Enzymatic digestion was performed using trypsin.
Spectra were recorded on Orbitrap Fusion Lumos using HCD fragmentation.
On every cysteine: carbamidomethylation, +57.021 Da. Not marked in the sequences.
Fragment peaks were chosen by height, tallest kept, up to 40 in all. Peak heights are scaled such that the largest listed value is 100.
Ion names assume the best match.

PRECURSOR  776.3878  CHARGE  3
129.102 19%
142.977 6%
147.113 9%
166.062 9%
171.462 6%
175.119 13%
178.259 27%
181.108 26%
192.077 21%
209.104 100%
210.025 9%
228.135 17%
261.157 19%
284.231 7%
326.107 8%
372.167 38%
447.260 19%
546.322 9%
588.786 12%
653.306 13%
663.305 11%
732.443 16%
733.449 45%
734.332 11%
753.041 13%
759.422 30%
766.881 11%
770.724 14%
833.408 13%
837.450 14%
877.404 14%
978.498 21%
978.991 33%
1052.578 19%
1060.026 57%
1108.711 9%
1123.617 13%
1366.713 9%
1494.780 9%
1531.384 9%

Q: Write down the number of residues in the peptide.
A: The peptide has 21 residues.

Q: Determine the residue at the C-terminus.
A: Residue: lysine (K).

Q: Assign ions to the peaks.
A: [(129.102, "y1-H2O"), (147.113, "y1"), (181.108, "a2"), (209.104, "b2"), (228.135, "int(VQ)"), (261.157, "y2"), (372.167, "b3"), (447.260, "y4"), (546.322, "y5"), (734.332, "b7"), (770.724, "prec-NH3+++"), (833.408, "b8"), (837.450, "y7"), (978.498, "y18++"), (978.991, "y18++ 13C"), (1052.578, "y9"), (1060.026, "y19++"), (1123.617, "y10"), (1366.713, "y12"), (1494.780, "y13")]

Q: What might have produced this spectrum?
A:
1. AHYGGFTVQNEASKYQVSVNK	99%